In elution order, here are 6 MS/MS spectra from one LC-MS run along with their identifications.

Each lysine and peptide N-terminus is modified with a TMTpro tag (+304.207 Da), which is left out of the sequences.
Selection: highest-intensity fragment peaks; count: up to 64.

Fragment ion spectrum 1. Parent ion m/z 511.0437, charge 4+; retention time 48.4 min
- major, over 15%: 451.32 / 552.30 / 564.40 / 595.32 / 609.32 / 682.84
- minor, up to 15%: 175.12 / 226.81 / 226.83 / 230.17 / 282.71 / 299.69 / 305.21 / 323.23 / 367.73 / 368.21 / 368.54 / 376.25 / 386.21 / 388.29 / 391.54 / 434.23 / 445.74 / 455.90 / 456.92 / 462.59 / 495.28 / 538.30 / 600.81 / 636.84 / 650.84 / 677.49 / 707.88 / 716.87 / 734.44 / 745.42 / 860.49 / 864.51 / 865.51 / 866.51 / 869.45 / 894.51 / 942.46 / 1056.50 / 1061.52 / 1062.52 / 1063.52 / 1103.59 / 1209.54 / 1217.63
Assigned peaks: 451.32 [y1 +K], 564.40 [y2 +L], 282.71 [y2^2+], 677.49 [y3 +L], 299.69 [b2^2+ +HR], 445.74 [b4^2+ +YE], 495.28 [b5^2+ +V], 1103.59 [b6 +N], 552.30 [b6^2+], 368.54 [b6^3+], 1217.63 [b7 +N], 609.32 [b7^2+], 682.84 [b8^2+ +M[Oxidation]], 600.81 [b7-NH3^2+], 305.21 [tag ion]
Possible sequences:
- HRYEVNNM[Oxidation]LLK | 0.99
Calculated monoisotopic mass: 2040.1436 Da | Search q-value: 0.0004

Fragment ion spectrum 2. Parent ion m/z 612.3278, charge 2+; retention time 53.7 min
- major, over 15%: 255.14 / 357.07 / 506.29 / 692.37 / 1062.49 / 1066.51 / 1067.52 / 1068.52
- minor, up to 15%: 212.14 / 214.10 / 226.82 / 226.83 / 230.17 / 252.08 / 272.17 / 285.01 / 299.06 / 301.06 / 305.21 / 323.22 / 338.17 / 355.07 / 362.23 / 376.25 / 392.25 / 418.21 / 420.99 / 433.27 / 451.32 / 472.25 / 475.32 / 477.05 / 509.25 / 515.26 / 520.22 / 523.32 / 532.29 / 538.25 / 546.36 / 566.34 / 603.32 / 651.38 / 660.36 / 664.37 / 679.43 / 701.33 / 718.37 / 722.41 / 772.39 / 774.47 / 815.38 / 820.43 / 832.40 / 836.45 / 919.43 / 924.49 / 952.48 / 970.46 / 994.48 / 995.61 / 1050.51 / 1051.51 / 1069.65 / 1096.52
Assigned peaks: 272.17 [y2 +PR], 532.29 [y4 +PY], 718.37 [y5 +W], 832.40 [y6 +N], 392.25 [b1 +S], 506.29 [b2 +N], 692.37 [b3 +W], 952.48 [b5 +PY], 255.14 [y2-NH3], 418.21 [y3-NH3], 515.26 [y4-NH3], 701.33 [y5-NH3], 815.38 [y6-NH3], 772.39 [b4-NH3], 664.37 [a3], 924.49 [a5], 603.32 [precursor-H2O^2+], 305.21 [tag ion]
Possible sequences:
- SNWPYPR | 0.95
Calculated monoisotopic mass: 1222.6419 Da | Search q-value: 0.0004

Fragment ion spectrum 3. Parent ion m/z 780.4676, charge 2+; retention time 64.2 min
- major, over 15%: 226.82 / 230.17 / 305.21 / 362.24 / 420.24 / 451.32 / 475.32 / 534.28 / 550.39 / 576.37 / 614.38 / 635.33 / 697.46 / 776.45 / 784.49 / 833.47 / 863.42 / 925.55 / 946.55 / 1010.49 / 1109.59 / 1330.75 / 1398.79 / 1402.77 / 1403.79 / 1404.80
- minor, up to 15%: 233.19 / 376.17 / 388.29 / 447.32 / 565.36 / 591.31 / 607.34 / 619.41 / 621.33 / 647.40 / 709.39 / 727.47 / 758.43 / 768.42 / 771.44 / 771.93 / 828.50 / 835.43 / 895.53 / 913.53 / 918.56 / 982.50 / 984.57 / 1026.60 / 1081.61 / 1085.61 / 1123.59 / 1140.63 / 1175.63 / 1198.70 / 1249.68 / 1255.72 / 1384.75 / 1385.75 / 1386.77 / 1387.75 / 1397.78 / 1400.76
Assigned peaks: 451.32 [y1 +K], 614.38 [y2 +Y], 727.47 [y3 +L], 784.49 [y4 +G], 913.53 [y5 +E], 984.57 [y6 +A], 1085.61 [y7 +T], 1198.70 [y8 +L], 362.24 [b1 +G], 475.32 [b2 +L], 576.37 [b3 +T], 647.40 [b4 +A], 776.45 [b5 +E], 833.47 [b6 +G], 946.55 [b7 +L], 895.53 [y5-H2O], 758.43 [b5-H2O], 447.32 [a2], 619.41 [a4], 918.56 [a7], 305.21 [tag ion]
Possible sequences:
- GLTAEGLYK | 0.99
Calculated monoisotopic mass: 1558.9216 Da | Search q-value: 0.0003
Apparently also in the isolation window: DNTPMFVK (2+, m/z 780.44): 534.28 [b2], 550.39 [y2], 635.33 [b3], 697.46 [y3], 828.50 [y4], 863.42 [b5], 925.55 [y5], 1010.49 [b6], 1026.60 [y6]

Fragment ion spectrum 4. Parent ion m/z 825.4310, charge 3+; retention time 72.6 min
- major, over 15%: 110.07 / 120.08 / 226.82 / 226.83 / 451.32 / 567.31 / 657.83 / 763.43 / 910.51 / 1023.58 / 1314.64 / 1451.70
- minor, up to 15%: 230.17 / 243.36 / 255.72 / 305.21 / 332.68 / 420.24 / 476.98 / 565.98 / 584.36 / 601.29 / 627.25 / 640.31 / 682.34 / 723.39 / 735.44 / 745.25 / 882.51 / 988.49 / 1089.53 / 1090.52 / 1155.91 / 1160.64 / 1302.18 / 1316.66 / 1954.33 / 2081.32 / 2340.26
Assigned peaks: 988.49 [y8], 1089.53 [y9 +T], 1314.64 [y11 +PQ], 657.83 [y11^2+], 1451.70 [y12 +H], 420.24 [b1 +D], 567.31 [b2 +F], 763.43 [b4 +PV], 910.51 [b5 +F], 1023.58 [b6 +L], 1160.64 [b7 +H], 735.44 [a4], 882.51 [a5], 110.07 [immonium H], 120.08 [immonium F], 305.21 [tag ion]
Possible sequences:
- DFPVFLHPQTHEEYALAR | 0.90
Calculated monoisotopic mass: 2473.2715 Da | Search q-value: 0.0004

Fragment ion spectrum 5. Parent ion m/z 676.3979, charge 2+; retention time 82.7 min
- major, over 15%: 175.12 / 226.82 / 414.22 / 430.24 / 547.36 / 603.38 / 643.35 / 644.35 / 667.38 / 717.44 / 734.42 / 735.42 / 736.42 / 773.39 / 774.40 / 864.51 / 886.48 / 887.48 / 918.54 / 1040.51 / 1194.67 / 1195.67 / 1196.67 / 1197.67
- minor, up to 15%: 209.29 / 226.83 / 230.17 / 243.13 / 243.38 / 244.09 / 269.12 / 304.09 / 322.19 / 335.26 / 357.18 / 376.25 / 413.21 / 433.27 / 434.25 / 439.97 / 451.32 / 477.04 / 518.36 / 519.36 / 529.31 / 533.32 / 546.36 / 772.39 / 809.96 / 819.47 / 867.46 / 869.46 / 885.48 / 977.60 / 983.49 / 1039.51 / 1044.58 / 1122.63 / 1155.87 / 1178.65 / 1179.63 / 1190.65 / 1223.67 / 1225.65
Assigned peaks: 175.12 [y1 +R], 819.47 [y7], 918.54 [y8 +V], 434.25 [b1 +E], 533.32 [b2 +V], 717.44 [b4 +IA], 864.51 [b5 +F], 977.60 [b6 +L], 667.38 [precursor-H2O^2+]
Possible sequences:
- EVIAFLAER | 0.90
Calculated monoisotopic mass: 1350.7832 Da | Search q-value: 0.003

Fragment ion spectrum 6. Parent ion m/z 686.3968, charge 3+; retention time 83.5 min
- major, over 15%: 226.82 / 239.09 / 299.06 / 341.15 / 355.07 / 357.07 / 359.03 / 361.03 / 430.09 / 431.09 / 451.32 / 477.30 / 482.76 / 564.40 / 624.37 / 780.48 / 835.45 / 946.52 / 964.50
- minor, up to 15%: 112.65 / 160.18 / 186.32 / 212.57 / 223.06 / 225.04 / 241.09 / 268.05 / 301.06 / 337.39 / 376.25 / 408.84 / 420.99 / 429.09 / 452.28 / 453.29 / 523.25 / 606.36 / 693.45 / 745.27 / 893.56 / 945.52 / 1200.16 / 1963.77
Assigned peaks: 451.32 [y1 +K], 564.40 [y2 +L], 693.45 [y3 +E], 780.48 [y4 +S], 893.56 [y5 +L], 376.25 [b1 +A], 477.30 [b2 +T], 624.37 [b3 +F], 835.45 [b5 +PN], 964.50 [b6 +E], 606.36 [b3-H2O], 341.15 [PNE internal]
Possible sequences:
- ATFPNELSLSELK | 0.99
Calculated monoisotopic mass: 2056.1702 Da | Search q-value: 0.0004

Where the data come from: Proteins were proteolysed with trypsin. Recorded on Orbitrap Fusion Lumos.